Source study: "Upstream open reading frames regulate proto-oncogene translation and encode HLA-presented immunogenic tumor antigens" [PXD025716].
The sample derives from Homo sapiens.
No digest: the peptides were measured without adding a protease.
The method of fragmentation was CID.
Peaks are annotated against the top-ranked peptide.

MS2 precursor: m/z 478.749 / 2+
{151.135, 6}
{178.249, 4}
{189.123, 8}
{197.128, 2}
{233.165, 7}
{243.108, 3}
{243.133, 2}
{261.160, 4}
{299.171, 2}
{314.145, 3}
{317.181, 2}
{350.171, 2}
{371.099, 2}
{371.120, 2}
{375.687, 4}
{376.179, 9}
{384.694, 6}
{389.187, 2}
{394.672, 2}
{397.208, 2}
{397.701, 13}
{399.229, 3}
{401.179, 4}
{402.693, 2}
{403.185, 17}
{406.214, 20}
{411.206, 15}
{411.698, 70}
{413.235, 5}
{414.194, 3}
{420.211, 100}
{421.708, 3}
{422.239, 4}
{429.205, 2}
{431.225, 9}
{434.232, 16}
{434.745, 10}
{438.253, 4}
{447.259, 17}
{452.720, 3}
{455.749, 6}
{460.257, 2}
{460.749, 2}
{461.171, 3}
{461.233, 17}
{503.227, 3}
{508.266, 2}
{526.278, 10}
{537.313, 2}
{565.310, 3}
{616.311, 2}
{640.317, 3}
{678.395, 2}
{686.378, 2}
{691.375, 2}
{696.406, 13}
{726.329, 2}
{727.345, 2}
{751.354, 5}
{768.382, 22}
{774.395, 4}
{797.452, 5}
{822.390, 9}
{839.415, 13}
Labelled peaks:
mz,ion
189.123,y2 +AV
317.181,y3 +Q
431.225,y4 +N
691.375,y6 +FI
526.278,b4
640.317,b5 +N
768.382,b6 +Q
384.694,b6^2
839.415,b7 +A
420.211,b7^2
299.171,y3-18
414.194,y4-17
406.214,y7-17^2
508.266,b4-18
751.354,b6-17
375.687,b6-18^2
376.179,b6-17^2
822.390,b7-17
411.206,b7-18^2
411.698,b7-17^2
233.165,int FI-28
243.108,int NQ
261.160,int FI
314.145,int NQA
Shortlist:
1. QHFINQAV - 95%
Mods: none; Molecular formula: C43H65N13O12; Cleavages seen: 5 of 7; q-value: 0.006; Source protein: R3H domain-containing protein 4 (R3HDM4, Q96D70); Protein's organism: Homo sapiens; Neutral mass: 955.483 Da; Order taken from the database: Q1-H2, F3-I4